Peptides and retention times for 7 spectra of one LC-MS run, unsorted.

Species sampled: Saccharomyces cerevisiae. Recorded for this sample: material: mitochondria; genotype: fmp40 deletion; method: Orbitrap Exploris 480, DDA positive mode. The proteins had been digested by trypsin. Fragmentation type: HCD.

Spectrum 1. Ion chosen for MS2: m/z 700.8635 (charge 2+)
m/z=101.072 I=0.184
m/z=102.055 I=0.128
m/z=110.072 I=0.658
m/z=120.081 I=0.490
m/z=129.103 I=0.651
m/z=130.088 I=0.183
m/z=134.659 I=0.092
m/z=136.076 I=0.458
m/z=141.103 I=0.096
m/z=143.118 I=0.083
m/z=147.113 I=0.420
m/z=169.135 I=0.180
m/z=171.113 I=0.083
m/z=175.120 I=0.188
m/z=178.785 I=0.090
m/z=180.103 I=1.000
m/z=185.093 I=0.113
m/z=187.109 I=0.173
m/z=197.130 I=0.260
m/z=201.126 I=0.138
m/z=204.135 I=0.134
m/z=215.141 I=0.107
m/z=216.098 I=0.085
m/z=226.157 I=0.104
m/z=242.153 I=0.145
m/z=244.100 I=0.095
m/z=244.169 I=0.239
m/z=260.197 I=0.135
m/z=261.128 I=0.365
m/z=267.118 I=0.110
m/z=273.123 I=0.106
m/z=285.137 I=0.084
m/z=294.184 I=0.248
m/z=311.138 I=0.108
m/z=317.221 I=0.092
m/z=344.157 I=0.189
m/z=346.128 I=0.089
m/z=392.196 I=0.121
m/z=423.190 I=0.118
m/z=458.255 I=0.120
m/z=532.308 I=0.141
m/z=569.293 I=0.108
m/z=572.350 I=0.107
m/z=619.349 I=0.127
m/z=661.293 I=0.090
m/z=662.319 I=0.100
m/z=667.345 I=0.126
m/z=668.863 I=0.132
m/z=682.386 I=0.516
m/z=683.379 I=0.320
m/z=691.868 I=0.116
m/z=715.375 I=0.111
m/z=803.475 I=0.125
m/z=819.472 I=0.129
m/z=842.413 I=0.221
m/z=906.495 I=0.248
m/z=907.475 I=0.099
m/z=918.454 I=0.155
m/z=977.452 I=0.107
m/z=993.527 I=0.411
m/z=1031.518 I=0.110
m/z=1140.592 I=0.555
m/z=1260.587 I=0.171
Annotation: 101.072 = imm(Q) | 120.081 = imm(F) | 129.103 = y1-18 | 130.088 = y1-17 | 147.113 = y1 | 197.130 = b2-64 | 260.197 = y2 | 261.128 = b2 | 273.123 = SQG internal | 317.221 = y3 | 532.308 = y5 | 619.349 = y6 | 668.863 = precursor-64^2+ | 691.868 = precursor-18^2+ | 819.472 = y8 | 906.495 = y9 | 993.527 = y10 | 1140.592 = y11
Likeliest peptide: LM(+15.99)FSSSLSSQGIK
Conf.: firm, 99%
Elution time: 41.7 minutes

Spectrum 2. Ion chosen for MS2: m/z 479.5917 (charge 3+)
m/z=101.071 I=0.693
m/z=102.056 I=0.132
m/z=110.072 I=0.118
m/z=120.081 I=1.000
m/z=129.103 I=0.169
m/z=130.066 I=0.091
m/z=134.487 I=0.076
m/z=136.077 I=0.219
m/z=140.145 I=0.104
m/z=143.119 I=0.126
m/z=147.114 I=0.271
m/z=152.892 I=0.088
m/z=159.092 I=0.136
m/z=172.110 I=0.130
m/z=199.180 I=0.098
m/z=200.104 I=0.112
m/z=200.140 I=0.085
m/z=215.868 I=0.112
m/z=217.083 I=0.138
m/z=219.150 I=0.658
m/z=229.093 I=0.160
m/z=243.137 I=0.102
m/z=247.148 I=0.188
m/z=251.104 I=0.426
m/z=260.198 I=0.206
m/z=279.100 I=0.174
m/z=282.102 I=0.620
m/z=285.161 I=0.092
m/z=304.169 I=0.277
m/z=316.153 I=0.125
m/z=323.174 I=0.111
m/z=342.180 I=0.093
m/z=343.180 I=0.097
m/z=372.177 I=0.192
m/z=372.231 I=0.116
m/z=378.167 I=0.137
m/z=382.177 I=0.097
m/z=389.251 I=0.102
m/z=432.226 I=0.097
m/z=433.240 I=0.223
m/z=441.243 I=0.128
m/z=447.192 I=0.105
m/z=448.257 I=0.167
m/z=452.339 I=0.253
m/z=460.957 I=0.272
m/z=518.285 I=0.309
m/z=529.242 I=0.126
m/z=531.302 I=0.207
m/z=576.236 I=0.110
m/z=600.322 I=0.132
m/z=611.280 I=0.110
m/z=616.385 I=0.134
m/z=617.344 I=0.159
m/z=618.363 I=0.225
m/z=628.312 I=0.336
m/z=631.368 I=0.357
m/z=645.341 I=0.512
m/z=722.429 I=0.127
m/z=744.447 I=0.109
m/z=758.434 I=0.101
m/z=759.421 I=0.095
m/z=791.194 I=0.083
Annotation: 102.056 = imm(E) | 129.103 = y1-18 | 136.077 = imm(Y) | 147.114 = y1 | 251.104 = a2 | 260.198 = y2 | 279.100 = b2 | 378.167 = b3 | 447.192 = b4-18 | 518.285 = y4 | 576.236 = b5-18 | 631.368 = y5 | 744.447 = y6
Likeliest peptide: DYVSEVIIEELK
Conf.: firm, 99%
Elution time: 85.4 minutes

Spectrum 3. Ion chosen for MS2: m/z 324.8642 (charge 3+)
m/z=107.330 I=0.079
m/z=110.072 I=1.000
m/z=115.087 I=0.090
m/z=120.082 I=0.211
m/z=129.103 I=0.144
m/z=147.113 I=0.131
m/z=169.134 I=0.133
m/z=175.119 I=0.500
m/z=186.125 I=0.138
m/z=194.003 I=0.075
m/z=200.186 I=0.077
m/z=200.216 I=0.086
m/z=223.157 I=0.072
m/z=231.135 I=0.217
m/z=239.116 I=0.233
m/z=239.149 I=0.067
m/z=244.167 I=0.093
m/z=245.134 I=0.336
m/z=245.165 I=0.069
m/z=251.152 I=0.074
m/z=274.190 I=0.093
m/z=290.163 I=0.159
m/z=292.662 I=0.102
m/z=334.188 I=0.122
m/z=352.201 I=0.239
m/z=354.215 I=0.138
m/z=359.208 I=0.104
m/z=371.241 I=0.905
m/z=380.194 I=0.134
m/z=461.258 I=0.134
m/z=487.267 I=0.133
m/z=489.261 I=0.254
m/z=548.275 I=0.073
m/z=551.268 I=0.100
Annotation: 110.072 = imm(H) | 175.119 = y1 | 186.125 = y3^2+ | 223.157 = LH-28 internal | 239.116 = b2 | 245.134 = b4^2+ | 251.152 = LH internal | 274.190 = y2 | 334.188 = b3-18 | 352.201 = b3 | 354.215 = y3-17 | 371.241 = y3 | 489.261 = b4
Likeliest peptide: HTLHLPVR
Conf.: firm, 99%
Elution time: 15.5 minutes

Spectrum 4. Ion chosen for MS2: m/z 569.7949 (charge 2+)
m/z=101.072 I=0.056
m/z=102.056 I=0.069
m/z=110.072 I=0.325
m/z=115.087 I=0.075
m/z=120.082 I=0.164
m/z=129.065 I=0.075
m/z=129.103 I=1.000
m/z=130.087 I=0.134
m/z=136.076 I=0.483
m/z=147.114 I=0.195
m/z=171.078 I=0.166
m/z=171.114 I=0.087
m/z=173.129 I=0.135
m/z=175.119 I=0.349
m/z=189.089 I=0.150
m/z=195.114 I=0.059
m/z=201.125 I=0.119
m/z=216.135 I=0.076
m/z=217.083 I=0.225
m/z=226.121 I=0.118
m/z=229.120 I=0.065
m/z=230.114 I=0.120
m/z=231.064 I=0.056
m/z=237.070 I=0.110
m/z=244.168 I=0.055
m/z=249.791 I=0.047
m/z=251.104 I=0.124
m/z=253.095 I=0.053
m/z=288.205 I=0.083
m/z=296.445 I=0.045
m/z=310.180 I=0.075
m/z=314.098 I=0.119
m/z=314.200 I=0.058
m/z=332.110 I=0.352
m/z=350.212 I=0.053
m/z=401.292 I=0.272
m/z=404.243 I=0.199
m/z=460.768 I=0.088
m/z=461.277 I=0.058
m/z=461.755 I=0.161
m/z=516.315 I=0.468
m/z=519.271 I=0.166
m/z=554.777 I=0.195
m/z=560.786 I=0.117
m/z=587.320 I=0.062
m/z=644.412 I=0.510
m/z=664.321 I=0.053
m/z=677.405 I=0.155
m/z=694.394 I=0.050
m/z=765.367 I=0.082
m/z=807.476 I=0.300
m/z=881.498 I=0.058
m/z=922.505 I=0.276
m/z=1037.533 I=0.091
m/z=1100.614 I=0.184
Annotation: 136.076 = imm(Y) | 175.119 = y1 | 189.089 = a2 | 201.125 = DI-28 internal | 217.083 = b2 | 229.120 = DI internal | 231.064 = DD internal | 288.205 = y2 | 314.098 = b3-18 | 314.200 = y5-17^2+ | 332.110 = b3 | 401.292 = y3 | 404.243 = y6^2+ | 461.755 = y7^2+ | 516.315 = y4 | 519.271 = y8^2+ | 560.786 = precursor-18^2+ | 644.412 = y5 | 807.476 = y6 | 922.505 = y7 | 1037.533 = y8
Likeliest peptide: TDDYKDIIR
Conf.: firm, 99%
Elution time: 25.1 minutes

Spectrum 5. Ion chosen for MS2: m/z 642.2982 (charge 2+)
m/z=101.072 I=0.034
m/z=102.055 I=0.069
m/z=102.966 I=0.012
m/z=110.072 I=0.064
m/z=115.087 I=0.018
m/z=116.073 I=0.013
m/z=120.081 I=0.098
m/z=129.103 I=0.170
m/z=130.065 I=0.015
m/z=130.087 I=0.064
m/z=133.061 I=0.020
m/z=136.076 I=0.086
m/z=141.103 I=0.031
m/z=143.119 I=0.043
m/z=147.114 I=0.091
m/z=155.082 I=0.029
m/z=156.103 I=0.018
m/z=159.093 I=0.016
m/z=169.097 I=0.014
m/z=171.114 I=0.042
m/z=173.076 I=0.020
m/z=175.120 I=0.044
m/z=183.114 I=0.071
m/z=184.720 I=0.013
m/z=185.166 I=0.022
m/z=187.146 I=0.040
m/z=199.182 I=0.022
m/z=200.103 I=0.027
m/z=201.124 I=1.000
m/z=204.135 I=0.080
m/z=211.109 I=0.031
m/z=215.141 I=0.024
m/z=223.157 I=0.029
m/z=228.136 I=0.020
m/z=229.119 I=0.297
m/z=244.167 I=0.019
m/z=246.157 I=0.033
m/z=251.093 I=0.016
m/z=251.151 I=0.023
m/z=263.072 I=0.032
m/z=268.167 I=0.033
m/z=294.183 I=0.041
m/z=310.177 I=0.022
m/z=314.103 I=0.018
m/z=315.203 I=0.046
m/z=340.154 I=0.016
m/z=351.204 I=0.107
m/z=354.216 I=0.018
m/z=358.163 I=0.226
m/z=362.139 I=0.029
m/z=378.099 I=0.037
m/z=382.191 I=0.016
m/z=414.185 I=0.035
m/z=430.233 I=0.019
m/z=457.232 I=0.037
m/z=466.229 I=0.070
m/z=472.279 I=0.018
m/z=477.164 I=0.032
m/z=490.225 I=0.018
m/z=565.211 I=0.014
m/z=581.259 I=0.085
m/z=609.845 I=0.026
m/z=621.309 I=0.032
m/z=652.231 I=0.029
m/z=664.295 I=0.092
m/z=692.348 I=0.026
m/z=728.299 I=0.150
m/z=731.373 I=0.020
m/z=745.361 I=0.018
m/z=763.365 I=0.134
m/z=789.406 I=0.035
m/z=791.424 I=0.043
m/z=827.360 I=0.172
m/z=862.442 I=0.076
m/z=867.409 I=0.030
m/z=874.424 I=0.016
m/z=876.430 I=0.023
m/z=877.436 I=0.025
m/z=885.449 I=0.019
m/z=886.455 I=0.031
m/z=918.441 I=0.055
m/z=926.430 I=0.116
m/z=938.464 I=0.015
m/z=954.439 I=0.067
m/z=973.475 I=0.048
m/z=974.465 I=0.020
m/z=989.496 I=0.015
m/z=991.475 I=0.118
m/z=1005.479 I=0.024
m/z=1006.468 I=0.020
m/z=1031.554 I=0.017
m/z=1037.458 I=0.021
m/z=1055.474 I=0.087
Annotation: 102.055 = imm(E) | 120.081 = imm(F) | 129.103 = y1-18 | 130.087 = y1-17 | 147.114 = y1 | 201.124 = a2 | 204.135 = y2 | 211.109 = b2-18 | 229.119 = b2 | 263.072 = M(+15.99)D internal | 340.154 = b3-18 | 351.204 = y3 | 358.163 = b3 | 362.139 = VM(+15.99)D internal | 378.099 = M(+15.99)DD internal | 414.185 = y7^2+ | 457.232 = b4 | 466.229 = y4 | 477.164 = VM(+15.99)DD internal | 581.259 = y5 | 664.295 = y6-64 | 728.299 = y6 | 763.365 = y7-64 | 827.360 = y7 | 926.430 = y8 | 991.475 = y9-64 | 1037.458 = y9-18 | 1055.474 = y9
Likeliest peptide: DIEVVM(+15.99)DDFGK
Conf.: firm, 99%
Elution time: 44.3 minutes

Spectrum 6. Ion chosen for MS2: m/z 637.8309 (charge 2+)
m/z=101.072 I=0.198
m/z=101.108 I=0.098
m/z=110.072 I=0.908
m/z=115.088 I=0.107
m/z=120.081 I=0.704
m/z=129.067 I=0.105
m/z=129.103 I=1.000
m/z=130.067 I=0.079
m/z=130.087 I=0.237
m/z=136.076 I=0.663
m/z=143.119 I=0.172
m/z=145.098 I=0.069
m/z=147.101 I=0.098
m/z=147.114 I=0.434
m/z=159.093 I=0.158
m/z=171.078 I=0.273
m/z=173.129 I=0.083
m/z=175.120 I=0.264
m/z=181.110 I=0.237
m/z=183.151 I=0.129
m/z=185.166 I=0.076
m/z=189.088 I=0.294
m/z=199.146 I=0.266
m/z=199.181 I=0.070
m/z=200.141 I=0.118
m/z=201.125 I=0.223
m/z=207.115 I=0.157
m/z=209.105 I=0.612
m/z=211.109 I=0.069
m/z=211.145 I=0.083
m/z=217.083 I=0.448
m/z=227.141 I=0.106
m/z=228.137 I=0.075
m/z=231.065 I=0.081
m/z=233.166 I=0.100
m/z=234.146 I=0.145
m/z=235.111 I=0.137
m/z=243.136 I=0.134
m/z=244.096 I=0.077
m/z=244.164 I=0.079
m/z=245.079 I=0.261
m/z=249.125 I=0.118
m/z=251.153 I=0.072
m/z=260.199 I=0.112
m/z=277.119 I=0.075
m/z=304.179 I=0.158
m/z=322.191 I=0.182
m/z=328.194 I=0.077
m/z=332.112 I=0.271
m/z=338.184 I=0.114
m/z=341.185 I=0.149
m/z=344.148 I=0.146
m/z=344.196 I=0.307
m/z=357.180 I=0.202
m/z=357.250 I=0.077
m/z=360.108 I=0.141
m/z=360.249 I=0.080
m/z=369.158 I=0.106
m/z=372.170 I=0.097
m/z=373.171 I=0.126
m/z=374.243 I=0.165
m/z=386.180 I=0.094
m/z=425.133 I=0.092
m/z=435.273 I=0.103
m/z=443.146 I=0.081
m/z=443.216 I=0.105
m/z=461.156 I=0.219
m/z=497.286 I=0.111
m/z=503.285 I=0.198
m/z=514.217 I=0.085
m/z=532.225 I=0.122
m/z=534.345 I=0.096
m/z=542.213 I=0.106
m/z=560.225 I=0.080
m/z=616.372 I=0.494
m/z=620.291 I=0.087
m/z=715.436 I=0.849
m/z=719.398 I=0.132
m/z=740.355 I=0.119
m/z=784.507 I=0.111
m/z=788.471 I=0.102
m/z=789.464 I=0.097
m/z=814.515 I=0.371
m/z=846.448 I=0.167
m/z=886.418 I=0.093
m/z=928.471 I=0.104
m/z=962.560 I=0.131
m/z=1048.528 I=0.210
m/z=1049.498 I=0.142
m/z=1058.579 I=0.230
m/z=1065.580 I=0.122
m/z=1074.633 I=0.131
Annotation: 101.108 = imm(K) | 129.103 = y1-18 | 130.087 = y1-17 | 147.114 = y1 | 189.088 = a2 | 217.083 = b2 | 260.199 = y2 | 332.112 = b3 | 344.148 = DEV internal | 357.180 = LEN internal | 360.108 = DDE internal | 374.243 = y3 | 443.146 = b4-18 | 443.216 = DEVV internal | 461.156 = b4 | 503.285 = y4 | 542.213 = b5-18 | 560.225 = b5 | 616.372 = y5 | 715.436 = y6 | 814.515 = y7 | 1058.579 = y9
Likeliest peptide: TDDEVVLENIK
Conf.: firm, 99%
Probable second peptide in the scan: HALIVYDDLSK, charge 2, m/z 637.35; its peaks: 209.105 = b2 | 234.146 = y2 | 322.191 = b3 | 435.273 = b4 | 534.345 = b5 | 740.355 = y6
Elution time: 42.7 minutes

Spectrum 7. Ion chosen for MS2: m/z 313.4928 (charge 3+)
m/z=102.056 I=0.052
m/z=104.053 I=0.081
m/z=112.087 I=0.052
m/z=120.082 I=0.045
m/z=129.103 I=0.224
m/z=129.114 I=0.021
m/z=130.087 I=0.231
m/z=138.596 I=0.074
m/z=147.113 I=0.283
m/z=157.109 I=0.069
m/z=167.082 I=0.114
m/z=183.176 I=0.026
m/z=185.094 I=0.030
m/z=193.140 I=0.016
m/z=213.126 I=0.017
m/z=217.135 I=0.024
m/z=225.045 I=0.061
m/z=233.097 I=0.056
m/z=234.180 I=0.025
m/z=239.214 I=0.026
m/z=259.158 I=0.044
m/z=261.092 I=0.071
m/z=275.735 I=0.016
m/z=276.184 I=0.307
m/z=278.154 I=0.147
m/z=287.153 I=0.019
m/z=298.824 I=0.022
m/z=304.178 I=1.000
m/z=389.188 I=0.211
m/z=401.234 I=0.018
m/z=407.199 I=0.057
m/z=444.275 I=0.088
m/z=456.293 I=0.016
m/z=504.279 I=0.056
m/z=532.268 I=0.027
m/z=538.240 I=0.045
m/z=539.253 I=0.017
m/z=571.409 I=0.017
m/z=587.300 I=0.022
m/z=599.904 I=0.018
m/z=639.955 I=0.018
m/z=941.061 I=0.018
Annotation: 102.056 = imm(E) | 104.053 = imm(M) | 112.087 = imm(R-17) | 120.082 = imm(F) | 129.103 = y1-18 | 129.114 = a1 | 130.087 = y1-17 | 147.113 = y1 | 233.097 = ME-28 internal | 261.092 = ME internal | 276.184 = a2 | 278.154 = y2 | 287.153 = b2-17 | 304.178 = b2 | 389.188 = y3-18 | 401.234 = b3 | 407.199 = y3 | 504.279 = a4 | 532.268 = b4 | 538.240 = y4
Likeliest peptide: RFPMEMK
Conf.: firm, 99%
Elution time: 24.5 minutes